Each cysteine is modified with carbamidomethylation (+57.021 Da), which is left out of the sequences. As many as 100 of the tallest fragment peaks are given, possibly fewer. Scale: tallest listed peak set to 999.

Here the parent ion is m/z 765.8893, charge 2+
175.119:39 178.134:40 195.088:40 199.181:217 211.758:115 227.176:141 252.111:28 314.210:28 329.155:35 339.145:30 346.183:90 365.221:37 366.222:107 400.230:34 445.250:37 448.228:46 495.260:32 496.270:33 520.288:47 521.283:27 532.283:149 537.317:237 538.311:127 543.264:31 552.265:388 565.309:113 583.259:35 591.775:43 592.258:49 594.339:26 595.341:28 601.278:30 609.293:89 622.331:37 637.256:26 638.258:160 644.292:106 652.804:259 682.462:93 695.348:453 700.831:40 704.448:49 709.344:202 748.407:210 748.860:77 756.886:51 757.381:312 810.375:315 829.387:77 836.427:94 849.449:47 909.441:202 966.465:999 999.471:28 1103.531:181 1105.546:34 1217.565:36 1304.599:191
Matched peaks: y1 175.12; HG internal 195.09; a2 199.18; b2 227.18; NH internal 252.11; b3 314.21; y3-NH3 329.16; y3 346.18; y4 445.25; y5 532.28; a5 537.32; y10-H2O++ 543.26; y10++ 552.27; b5 565.31; a6 594.34; y11++ 609.29; b6 622.33; y12-NH3++ 644.29; y12++ 652.80; y6 695.35; y13-NH3++ 700.83; y13++ 709.34; parent-H2O++ 756.89; parent-NH3++ 757.38; y7 810.38; b8 836.43; y8 909.44; y9 966.47; y10 1103.53; y11 1217.57; y12 1304.60
Matches: {"ILSNHGVDYSVNGR": "99%"}
Modified residues: none
Chemical formula: C65H103N21O22
Calculated mass: 1529.7587 Da
Intensity explained: 76%
Bond coverage: 12 of 13
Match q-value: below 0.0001
Observed mass: 1529.764 Da
Residues the ladder does not order: N12-G13

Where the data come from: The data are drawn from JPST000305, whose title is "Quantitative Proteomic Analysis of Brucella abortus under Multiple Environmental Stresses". organism=Brucella abortus. The sample: strain: 104-M; material: cells. The protein sample was treated with trypsin for digestion. For these measurements the instrument was Q Exactive.